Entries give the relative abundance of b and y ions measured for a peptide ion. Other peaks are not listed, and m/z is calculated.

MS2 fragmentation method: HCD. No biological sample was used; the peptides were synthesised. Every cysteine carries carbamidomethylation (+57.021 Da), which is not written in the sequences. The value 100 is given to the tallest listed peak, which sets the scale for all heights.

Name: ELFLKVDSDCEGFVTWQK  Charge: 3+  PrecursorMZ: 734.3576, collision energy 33
147.113;47 "y1"
243.134;51 "b2"
275.171;32 "y2"
390.202;21 "b3"
461.251;43 "y3"
562.298;100 "y4"
661.367;59 "y5"
730.450;7 "b6"
808.435;29 "y6"
849.893;12 "y14++"
865.457;79 "y7"
906.435;12 "y15++"
979.969;11 "y16++"
994.499;23 "y8"
1047.536;14 "b9"
1154.530;9 "y9"
1356.589;8 "y11"
1393.630;8 "b12"

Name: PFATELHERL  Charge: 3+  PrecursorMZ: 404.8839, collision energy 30
132.102;15 "y1"
245.128;18 "b2"
277.656;48 "y4++"
288.203;15 "y2"
316.166;11 "b3"
334.198;29 "y5++"
398.719;11 "y6++"
417.246;47 "y3"
449.243;56 "y7++"
484.762;63 "y8++"
546.256;8 "b5"
554.305;100 "y4"
558.296;35 "y9++"
667.389;54 "y5"
796.431;36 "y6"
897.479;44 "y7"
968.516;16 "y8"

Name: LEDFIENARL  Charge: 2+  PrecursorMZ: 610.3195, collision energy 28
243.134;37 "b2"
288.203;3 "y2"
358.161;32 "b3"
358.208;1 "y6++"
359.240;4 "y3"
473.283;17 "y4"
489.256;2 "y8++"
505.229;12 "b4"
544.772;1 "b9++"
602.326;65 "y5"
618.313;3 "b5"
715.410;47 "y6"
862.478;32 "y7"
977.505;100 "y8"
1088.537;4 "b9"
1106.548;21 "y9"

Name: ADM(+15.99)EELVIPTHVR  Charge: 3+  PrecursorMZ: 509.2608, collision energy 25
175.119;3 "y1"
187.071;7 "b2"
305.177;44 "y5++"
334.107;5 "b3"
361.719;12 "y6++"
411.246;5 "y3"
463.149;2 "b4"
467.795;3 "y8++"
512.294;6 "y4"
532.317;4 "y9++"
592.192;5 "b5"
596.838;8 "y10++"
609.347;100 "y5"
670.356;12 "y11++"
705.276;26 "b6"
722.431;10 "y6"
727.869;4 "y12++"
804.344;35 "b7"
821.499;4 "y7"
917.428;4 "b8"

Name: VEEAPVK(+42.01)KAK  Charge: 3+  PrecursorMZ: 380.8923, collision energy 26
147.113;10 "y1"
218.150;7 "y2"
229.118;20 "b2"
346.245;10 "y3"
356.739;100 "y6++"
358.161;1 "b3"
392.258;33 "y7++"
429.198;5 "b4"
456.779;17 "y8++"
516.350;25 "y4"
521.301;26 "y9++"
526.251;2 "b5"
615.419;11 "y5"
712.472;56 "y6"
783.509;15 "y7"

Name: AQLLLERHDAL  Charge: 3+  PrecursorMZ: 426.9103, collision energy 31
132.102;33 "y1"
200.103;93 "b2"
203.139;13 "y2"
306.167;3 "y5++"
313.187;13 "b3"
370.688;11 "y6++"
427.230;66 "y7++"
455.225;10 "y4"
483.772;82 "y8++"
538.796;11 "b9++"
540.314;75 "y9++"
574.315;5 "b10++"
604.343;8 "y10++"
611.326;26 "y5"
740.369;55 "y6"
853.453;100 "y7"
966.537;34 "y8"

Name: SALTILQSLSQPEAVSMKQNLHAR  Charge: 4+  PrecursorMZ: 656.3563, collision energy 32
159.076;11 "b2"
175.119;5 "y1"
246.156;4 "y2"
272.160;9 "b3"
373.208;11 "b4"
383.215;6 "y3"
433.751;2 "y7++"
486.292;8 "b5"
494.261;20 "y13+++"
496.299;2 "y4"
499.272;2 "y8++"
542.788;7 "y9++"
592.322;7 "y10++"
599.376;3 "b6"
610.342;6 "y5"
627.840;17 "y11++"
675.350;1 "y18+++"
692.362;10 "y12++"
727.435;2 "b7"
738.401;10 "y6"
740.888;100 "y13++"
804.917;4 "y14++"
814.467;3 "b8"
848.433;24 "y15++"
866.495;7 "y7"
904.975;7 "y16++"
948.491;21 "y17++"
997.536;4 "y8"
1012.521;3 "y18++"
1069.063;2 "y19++"
1084.568;14 "y9"
1183.636;3 "y10"
1254.674;2 "y11"
1480.769;6 "y13"

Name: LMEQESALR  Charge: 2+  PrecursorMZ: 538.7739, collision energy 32
175.119;13 "y1"
245.132;26 "b2"
288.203;9 "y2"
352.190;2 "y6++"
359.240;8 "y3"
374.174;5 "b3"
416.712;1 "y7++"
446.272;27 "y4"
482.232;5 "y8++"
575.315;31 "y5"
703.373;39 "y6"
832.416;100 "y7"
963.456;21 "y8"

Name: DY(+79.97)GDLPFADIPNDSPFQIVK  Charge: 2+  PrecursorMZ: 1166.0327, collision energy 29
147.113;2 "y1"
246.181;4 "y2"
359.064;10 "b2"
359.265;2 "y3"
416.085;5 "b3"
487.324;3 "y4"
531.112;32 "b4"
644.196;17 "b5"
731.445;11 "y6"
741.249;3 "b6"
818.477;13 "y7"
844.438;17 "y15++"
888.318;4 "b7"
900.980;3 "y16++"
933.504;3 "y8"
959.355;5 "b8"
1047.547;3 "y9"
1074.382;10 "b9"
1144.600;100 "y10"
1187.466;9 "b10"
1257.684;13 "y11"
1372.711;12 "y12"
1443.748;10 "y13"
1590.816;3 "y14"
1687.869;22 "y15"

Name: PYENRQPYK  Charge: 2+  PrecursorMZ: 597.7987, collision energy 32
147.113;41 "y1"
261.123;50 "b2"
310.176;11 "y2"
390.166;14 "b3"
394.688;57 "b6++"
403.219;7 "y6++"
407.229;41 "y3"
443.214;34 "b7++"
467.741;11 "y7++"
524.746;21 "b8++"
535.287;4 "y4"
549.272;61 "y8++"
660.310;24 "b5"
691.389;6 "y5"
788.369;70 "b6"
805.432;44 "y6"
885.421;4 "b7"
934.474;100 "y7"
1048.485;34 "b8"
1097.537;92 "y8"

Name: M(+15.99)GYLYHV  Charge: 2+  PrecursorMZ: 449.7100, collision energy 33
118.086;36 "y1"
205.064;17 "b2"
255.145;100 "y2"
368.127;15 "b3"
418.208;59 "y3"
531.293;31 "y4"
644.275;10 "b5"
694.356;11 "y5"
751.377;14 "y6"